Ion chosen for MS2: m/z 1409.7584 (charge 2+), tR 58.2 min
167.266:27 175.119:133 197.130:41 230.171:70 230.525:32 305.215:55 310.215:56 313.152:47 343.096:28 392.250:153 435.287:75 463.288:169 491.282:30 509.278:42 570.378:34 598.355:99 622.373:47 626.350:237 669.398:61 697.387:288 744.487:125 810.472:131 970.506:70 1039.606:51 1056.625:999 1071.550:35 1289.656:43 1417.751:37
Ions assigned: 175.12 is y1 +R, 744.49 is y6, 1056.63 is y9 +PSQ, 392.25 is b1 +(+304.21)-S, 463.29 is b2 +A, 626.35 is b3 +Y, 697.39 is b4 +A, 810.47 is b5 +L, 970.51 is b6 +C(+57.02), 1071.55 is b7 +T, 1289.66 is b9 +FA, 1039.61 is y9-NH3, 435.29 is a2, 598.36 is a3, 197.13 is int PV, 310.22 is int PVL, 313.15 is int PSQ, 509.28 is int PSQPV, 305.22 is cleaved tag
Sequences that fit:
#1 (+304.21)-SAYALC(+57.02)TFALSTGDPSQPVLLFR - 0.90
Mods: a TMTpro tag on the N-terminus and carbamidomethylation on C6
Monoisotopic mass: 2817.4696 Da
Precursor mass error: +11.6 ppm
Intensity explained: 89%
Cleavages seen: 11 of 22
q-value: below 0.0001
From protein: Inosine triphosphate pyrophosphatase (Itpa, Q9D892)
Protein's organism: Mus musculus
Observed mass: 2817.502 Da
Order taken from the database: F8-A9, L10-D14, P15-Q17, P18-F22

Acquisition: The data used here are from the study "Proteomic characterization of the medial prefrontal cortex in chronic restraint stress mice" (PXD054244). The sample was taken from Mus musculus. The sample: material: medial prefrontal cortex. Digested with trypsin. The spectra were recorded on Orbitrap Fusion Lumos.